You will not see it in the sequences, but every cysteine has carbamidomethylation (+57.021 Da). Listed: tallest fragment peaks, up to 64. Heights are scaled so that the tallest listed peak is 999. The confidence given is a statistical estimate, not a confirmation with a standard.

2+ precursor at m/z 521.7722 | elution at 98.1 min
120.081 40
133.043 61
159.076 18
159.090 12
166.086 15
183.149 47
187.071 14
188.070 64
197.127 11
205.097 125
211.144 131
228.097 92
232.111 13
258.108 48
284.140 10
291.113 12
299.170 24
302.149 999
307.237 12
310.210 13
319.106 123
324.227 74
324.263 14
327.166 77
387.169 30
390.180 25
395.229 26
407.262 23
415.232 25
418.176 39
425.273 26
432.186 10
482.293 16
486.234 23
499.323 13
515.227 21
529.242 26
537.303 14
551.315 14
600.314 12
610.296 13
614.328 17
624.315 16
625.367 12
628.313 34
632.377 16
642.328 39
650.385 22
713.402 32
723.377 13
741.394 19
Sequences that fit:
1. TGCVPLLPW 99%
Mods: only the fixed ones
Elemental formula: C49H75N11O12S
Calculated monoisotopic mass: 1041.5317 Da
Cleavages seen: 7 of 8
Protein match: Neurochondrin (NCDN, Q9UBB6)
Precursor neutral mass: 1041.530 Da
Fragment ions:
- y1 +W, 205.097
- y2 +P, 302.149
- y3 +L, 415.232
- y5 +PL, 625.367
- b2 +TG, 159.076
- b3 +C, 319.106
- b4 +V, 418.176
- b5 +P, 515.227
- b6 +L, 628.313
- b7 +L, 741.394
- y2-H2O, 284.140
- b6-H2O, 610.296
- b7-H2O, 723.377
- a3, 291.113
- a4, 390.180
- a6, 600.314
- a7, 713.402
- PL-CO internal, 183.149
- VP internal, 197.127
- PL internal, 211.144
- VPL internal, 310.210
- PLL internal, 324.227
- C(cam) immonium, 133.043
- W immonium, 159.090

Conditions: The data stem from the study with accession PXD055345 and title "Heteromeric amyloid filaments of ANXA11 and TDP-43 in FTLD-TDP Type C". Sample from Homo sapiens. Sarkosyl-insoluble filaments, HFIP disassembly, urea, reduction/alkylation, chymotrypsin digestion, STAGE-tip fractionation (5-60% MeCN), nanoLC C18, Q Exactive Plus, DDA top15. Sample conditions: material: prefrontal cortex, sarkosyl-insoluble filament extract; clinical group: FTLD-TDP type C; extract: sarkosyl-insoluble, chymotrypsin digest; fraction: 1. Proteolysis: chymotrypsin. Acquisition details: instrument Q Exactive Plus, fragmentation HCD.